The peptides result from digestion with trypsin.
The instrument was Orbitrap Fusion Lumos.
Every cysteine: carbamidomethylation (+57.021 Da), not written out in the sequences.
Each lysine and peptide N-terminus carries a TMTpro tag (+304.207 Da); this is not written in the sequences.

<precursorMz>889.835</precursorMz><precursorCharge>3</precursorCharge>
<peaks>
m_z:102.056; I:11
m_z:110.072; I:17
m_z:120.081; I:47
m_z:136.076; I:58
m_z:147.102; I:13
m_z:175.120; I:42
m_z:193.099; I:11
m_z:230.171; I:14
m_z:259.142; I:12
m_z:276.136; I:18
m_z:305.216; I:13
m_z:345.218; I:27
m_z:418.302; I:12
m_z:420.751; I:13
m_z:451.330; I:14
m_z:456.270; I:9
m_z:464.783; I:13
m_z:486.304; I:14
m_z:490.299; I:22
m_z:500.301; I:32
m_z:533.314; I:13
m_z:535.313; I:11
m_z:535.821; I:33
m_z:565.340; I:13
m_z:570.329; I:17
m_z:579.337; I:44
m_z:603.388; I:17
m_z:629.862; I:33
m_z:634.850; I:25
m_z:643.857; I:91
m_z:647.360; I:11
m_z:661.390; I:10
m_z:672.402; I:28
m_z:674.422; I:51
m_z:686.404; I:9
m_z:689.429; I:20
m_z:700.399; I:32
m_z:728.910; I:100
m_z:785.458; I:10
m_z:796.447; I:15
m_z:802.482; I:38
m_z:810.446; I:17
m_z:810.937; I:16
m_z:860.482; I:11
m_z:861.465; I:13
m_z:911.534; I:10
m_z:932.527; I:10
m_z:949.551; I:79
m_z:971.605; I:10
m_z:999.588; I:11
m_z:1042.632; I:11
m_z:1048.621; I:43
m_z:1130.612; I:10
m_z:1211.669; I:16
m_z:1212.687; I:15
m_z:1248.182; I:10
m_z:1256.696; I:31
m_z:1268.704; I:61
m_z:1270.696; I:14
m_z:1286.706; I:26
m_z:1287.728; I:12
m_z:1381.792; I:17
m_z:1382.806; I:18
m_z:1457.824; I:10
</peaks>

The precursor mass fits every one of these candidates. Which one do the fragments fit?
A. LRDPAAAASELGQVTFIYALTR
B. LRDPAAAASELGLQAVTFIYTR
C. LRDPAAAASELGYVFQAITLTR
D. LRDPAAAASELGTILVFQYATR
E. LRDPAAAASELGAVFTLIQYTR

Result: C, LRDPAAAASELGYVFQAITLTR.

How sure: confident, 99%
Fragment matches: E immonium 102.056, F immonium 120.081, Y immonium 136.076, y1 175.120, y2-NH3 259.142, internal-FQ 276.136, whole tag 305.216, b3²⁺ 345.218, b1 418.302, b5-NH3²⁺ 420.751, b6-NH3²⁺ 456.270, b6²⁺ 464.783, y4 490.299, b7²⁺ 500.301, b8²⁺ 535.821, b9-H2O²⁺ 570.329, b9²⁺ 579.337, y5 603.388, y11²⁺ 634.850, b10²⁺ 643.857, b3-NH3 672.402, y6 674.422, b3 689.429, b11²⁺ 700.399, b12²⁺ 728.910, y7-NH3 785.458, y7 802.482, b13²⁺ 810.446, y16-H2O²⁺ 861.465, b6-NH3 911.534, y8-NH3 932.527, y8 949.551, a7 971.605, b7 999.588, y9 1048.621, y11 1268.704, b10 1286.706, y12 1381.792, y12 isotope 1382.806